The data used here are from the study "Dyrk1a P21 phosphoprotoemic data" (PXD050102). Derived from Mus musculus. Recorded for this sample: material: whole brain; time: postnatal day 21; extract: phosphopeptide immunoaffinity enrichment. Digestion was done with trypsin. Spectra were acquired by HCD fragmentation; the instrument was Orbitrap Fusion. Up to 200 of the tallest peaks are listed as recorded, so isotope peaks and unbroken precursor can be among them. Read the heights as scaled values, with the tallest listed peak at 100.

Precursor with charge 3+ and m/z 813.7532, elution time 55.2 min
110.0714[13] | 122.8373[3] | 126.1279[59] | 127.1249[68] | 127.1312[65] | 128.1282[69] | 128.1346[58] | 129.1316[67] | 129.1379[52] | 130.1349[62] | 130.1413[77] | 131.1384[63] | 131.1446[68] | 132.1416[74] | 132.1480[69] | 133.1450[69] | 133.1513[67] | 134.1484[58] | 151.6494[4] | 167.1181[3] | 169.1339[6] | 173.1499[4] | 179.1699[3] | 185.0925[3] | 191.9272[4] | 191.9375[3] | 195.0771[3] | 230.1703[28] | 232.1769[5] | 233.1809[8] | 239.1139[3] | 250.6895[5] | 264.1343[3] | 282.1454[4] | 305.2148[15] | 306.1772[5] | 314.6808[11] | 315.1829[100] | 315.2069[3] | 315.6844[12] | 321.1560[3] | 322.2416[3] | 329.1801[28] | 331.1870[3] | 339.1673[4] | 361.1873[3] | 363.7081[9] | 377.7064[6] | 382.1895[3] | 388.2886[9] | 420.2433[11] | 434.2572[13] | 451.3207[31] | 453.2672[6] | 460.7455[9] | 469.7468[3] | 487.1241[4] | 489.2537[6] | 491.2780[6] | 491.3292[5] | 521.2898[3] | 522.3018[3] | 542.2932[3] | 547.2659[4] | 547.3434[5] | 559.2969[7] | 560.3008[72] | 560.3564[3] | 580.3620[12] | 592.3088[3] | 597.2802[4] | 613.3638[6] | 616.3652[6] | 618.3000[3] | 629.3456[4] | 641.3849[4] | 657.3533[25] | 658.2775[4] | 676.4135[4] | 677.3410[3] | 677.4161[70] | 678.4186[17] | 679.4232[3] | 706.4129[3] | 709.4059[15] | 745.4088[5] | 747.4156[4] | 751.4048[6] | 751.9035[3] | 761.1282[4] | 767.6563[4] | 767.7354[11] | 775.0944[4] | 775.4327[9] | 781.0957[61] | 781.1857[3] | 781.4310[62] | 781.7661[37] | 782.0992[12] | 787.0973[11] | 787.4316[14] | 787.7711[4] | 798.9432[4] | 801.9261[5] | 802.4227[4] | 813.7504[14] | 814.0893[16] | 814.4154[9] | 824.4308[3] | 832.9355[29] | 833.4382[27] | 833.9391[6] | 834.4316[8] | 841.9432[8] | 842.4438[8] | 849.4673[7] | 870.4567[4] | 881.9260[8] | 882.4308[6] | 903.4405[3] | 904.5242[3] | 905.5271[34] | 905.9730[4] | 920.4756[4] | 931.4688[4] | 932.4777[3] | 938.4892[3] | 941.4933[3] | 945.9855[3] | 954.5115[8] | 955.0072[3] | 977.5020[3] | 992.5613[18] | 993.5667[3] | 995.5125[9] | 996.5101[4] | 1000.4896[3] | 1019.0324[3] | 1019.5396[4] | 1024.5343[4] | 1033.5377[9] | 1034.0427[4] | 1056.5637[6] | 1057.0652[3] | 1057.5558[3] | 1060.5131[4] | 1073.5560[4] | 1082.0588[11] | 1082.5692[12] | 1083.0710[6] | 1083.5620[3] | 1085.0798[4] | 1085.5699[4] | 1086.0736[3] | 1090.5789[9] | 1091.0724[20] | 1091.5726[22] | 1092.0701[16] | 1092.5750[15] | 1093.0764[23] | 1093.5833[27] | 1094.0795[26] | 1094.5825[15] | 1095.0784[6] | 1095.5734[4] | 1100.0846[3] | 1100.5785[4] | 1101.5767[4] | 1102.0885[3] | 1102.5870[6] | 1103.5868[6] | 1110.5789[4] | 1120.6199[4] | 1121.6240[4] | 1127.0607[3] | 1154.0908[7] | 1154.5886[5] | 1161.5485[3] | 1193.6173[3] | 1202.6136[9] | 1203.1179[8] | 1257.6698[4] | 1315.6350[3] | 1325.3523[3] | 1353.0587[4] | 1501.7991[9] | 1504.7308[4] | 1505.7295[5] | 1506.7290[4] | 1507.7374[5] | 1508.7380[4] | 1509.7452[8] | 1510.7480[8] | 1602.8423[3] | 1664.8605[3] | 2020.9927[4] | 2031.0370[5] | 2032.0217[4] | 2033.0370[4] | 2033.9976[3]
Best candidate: (tmtpro)-ELS(ph)EGEEK(tmtpro)GDPEK(tmtpro), probability 0.99
PTMs: a TMTpro tag on the N-terminus, phosphorylation on S3, a TMTpro tag on K8 and a TMTpro tag on K13
Precursor mass error: -0.9 ppm
Matched intensity: 57%
Cleavages seen: 8 of 12
Protein: Sodium channel protein type 8 subunit alpha (Scn8a, Q9WTU3)
Location: 502-514
Protein's organism: Mus musculus
Residues the ladder does not order: S3-E4, G5-E7, G9-D10
What each peak is: tag reporter at 130.1413 | tag reporter at 132.1416 | y3 at 677.4161 | tag reporter at 132.1480 | tag reporter at 128.1282 | tag reporter at 133.1450 | tag reporter at 131.1446 | tag reporter at 127.1249 | tag reporter at 133.1513 | tag reporter at 129.1316 | tag reporter at 127.1312 | tag reporter at 131.1384 | tag reporter at 130.1349 | parent-H3PO4^3+ 13C at 781.4310 | parent-H3PO4^3+ at 781.0957 | tag reporter at 126.1279 | tag reporter at 134.1484 | tag reporter at 128.1346 | tag reporter at 129.1379 | parent-H3PO4^3+ 13C2 at 781.7661 | y1 at 451.3207 | b10-H3PO4^2+ at 832.9355 | b10-H3PO4^2+ 13C at 833.4382 | y3 13C at 678.4186 | parent^3+ 13C at 814.0893 | intact tag at 305.2148 | parent^3+ at 813.7504 | b1 at 434.2572 | y2 at 580.3620 | parent-H3PO4^3+ 13C3 at 782.0992 | b9-H3PO4^2+ at 775.4327 | y12-H3PO4^2+ at 954.5115 | b10^2+ at 881.9260 | y5 at 849.4673 | b3-H3PO4 at 616.3652 | b10^2+ 13C at 882.4308 | b10-H3PO4^2+ 13C2 at 833.9391 | b4-H3PO4 at 745.4088 | b2 at 547.3434 | y6^2+ at 641.3849 | b7-H3PO4 at 1060.5131 | y9^2+ at 798.9432 | b6-H3PO4 at 931.4688 | b10-H3PO4 at 1664.8605 | b6-H3PO4 13C at 932.4777 | b12-H3PO4^2+ at 945.9855 | y3 13C2 at 679.4232 | y12-H3PO4^2+ 13C at 955.0072